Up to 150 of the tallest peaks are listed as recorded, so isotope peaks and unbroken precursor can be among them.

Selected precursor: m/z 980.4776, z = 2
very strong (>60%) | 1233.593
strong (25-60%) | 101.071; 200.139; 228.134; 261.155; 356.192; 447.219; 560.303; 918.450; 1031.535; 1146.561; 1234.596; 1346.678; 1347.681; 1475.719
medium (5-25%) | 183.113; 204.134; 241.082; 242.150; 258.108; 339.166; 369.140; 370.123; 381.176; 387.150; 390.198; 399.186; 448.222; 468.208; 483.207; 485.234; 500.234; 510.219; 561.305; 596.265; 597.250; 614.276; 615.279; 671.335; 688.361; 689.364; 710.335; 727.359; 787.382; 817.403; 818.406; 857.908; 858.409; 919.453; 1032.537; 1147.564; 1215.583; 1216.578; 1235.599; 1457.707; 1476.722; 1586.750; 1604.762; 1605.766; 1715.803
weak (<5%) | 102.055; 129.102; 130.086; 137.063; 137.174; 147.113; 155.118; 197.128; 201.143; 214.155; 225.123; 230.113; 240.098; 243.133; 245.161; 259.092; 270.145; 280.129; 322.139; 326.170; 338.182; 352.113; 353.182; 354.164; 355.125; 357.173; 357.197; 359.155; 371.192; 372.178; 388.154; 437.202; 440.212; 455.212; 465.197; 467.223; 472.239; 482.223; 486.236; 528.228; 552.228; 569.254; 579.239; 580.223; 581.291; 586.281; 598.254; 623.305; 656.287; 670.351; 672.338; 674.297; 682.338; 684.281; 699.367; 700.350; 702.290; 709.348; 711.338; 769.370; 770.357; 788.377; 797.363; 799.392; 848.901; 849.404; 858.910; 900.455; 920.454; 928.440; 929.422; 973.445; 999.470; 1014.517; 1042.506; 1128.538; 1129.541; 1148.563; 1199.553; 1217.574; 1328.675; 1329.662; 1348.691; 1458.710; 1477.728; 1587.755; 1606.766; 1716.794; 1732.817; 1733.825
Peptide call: NLQEEISDLTEQLGEGGK (confidence 0.99)
Theoretical neutral mass: 1958.9433 Da | Intensity explained: 87% | Cleavages seen: 16 of 17 | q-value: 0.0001 | Protein: Myosin-6 (MYH6, P13533) | Protein's organism: Homo sapiens | Order not fixed by the main ion series: N1-L2
Matched peaks: 101.071 imm. Q, 102.055 imm. E, 129.102 y1-H2O, 130.086 y1-NH3, 147.113 y1, 200.139 a2, 201.143 a2 M+1, 204.134 y2, 225.123 int. EI-H2O, 228.134 b2, 230.113 int. QE-CO, 240.098 int. QE-H2O, 241.082 int. EE-H2O, 243.133 int. EI, 258.108 int. QE, 259.092 int. EE, 261.155 y3, 338.182 b3-H2O, 339.166 b3-NH3, 354.164 int. EEI-H2O, 356.192 b3, 357.197 b3 M+1, 359.155 int. TEQ, 369.140 int. QEE-H2O, 372.178 int. EEI, 387.150 int. QEE, 388.154 int. QEE M+1, 390.198 y4, 447.219 y5, 448.222 y5 M+1, 467.223 b4-H2O, 468.208 b4-NH3, 472.239 int. LTEQ, 485.234 b4, 486.236 b4 M+1, 500.234 int. LQEE, 560.303 y6, 561.305 y6 M+1, 586.281 a5, 596.265 b5-H2O, 597.250 b5-NH3, 598.254 b5-NH3 M+1, 614.276 b5, 615.279 b5 M+1, 670.351 y7-H2O, 671.335 y7-NH3, 672.338 y7-NH3 M+1, 688.361 y7, 689.364 y7 M+1, 699.367 a6, 709.348 b6-H2O, 710.335 b6-NH3, 711.338 b6-NH3 M+1, 727.359 b6, 797.363 b7-NH3, 799.392 y8-H2O, 817.403 y8, 818.406 y8 M+1, 857.908 y16-H2O++, 858.409 y16-H2O++ M+1, 858.910 y16-H2O++ M+2, 918.450 y9, 919.453 y9 M+1, 920.454 y9 M+2, 929.422 b8, 1014.517 y10-NH3, 1031.535 y10, 1032.537 y10 M+1, 1042.506 b9, 1146.561 y11, 1147.564 y11 M+1, 1148.563 y11 M+2, 1215.583 y12-H2O, 1216.578 y12-H2O M+1, 1217.574 y12-H2O M+2, 1233.593 y12, 1234.596 y12 M+1, 1235.599 y12 M+2, 1328.675 y13-H2O, 1329.662 y13-NH3, 1346.678 y13, 1347.681 y13 M+1, 1348.691 y13 M+2, 1457.707 y14-H2O, 1458.710 y14-H2O M+1, 1475.719 y14, 1476.722 y14 M+1, 1477.728 y14 M+2, 1586.750 y15-H2O, 1587.755 y15-H2O M+1, 1604.762 y15, 1605.766 y15 M+1, 1606.766 y15 M+2, 1715.803 y16-NH3, 1716.794 y16-NH3 M+1, 1732.817 y16, 1733.825 y16 M+1
Further peaks fit a co-eluting peptide: QLEVEKLELQSALEEAEASLEHEEGK (3+), giving 242.150 b2, 371.192 b3, 928.440 y8, 999.470 y9, 1199.553 y11

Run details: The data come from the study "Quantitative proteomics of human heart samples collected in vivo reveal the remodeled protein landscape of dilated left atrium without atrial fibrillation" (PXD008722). Origin (species): Homo sapiens. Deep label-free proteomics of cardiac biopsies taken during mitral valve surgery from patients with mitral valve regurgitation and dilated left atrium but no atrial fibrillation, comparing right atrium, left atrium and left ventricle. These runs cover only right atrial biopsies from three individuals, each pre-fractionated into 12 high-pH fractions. Sample conditions: material: right atrium biopsy; clinical group: mitral valve regurgitation; fraction: 12. Proteins were digested with trypsin. Precursors were fragmented using HCD; instrument: Q Exactive.